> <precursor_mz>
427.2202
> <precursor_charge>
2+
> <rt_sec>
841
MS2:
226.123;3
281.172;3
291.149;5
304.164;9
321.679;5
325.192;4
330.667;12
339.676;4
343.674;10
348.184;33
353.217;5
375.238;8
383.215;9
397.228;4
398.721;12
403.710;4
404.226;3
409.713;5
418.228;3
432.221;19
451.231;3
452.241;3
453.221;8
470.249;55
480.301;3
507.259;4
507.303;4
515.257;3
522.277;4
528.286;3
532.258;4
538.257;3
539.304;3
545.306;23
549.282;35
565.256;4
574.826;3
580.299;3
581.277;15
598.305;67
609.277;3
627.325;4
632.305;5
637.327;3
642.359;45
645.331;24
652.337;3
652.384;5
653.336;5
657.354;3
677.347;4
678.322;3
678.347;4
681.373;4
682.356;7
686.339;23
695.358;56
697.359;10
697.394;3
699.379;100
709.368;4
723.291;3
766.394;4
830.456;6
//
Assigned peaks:
mz,ion
383.215,y3 +HAR
470.249,y4 +S
598.305,y5 +Q
695.358,y6 +P
348.184,y6²⁺
766.394,y7 +A
452.241,y4-H2O
453.221,y4-NH3
580.299,y5-H2O
581.277,y5-NH3
677.347,y6-H2O
First choice: SAPQSHAR (near certain, 99%)
Modifications: none
Elemental formula: C34H56N14O12
Intensity explained: 35%
From protein: Synaptojanin-1 (SYNJ1, O43426)
Organism: Homo sapiens
Termini: one end was not made by the enzyme
Order not shown by the fragments: H6-R8

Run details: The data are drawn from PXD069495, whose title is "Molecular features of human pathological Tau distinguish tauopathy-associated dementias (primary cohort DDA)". Species of origin: Homo sapiens. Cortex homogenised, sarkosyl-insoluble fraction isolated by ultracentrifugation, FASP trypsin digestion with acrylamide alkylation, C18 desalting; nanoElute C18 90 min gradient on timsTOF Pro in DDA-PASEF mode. Conditions of this sample: material: cerebral cortex; clinical group: chronic traumatic encephalopathy; extract: sarkosyl-insoluble fraction. Enzymatic digestion was performed using trypsin. These spectra were measured on timsTOF Pro.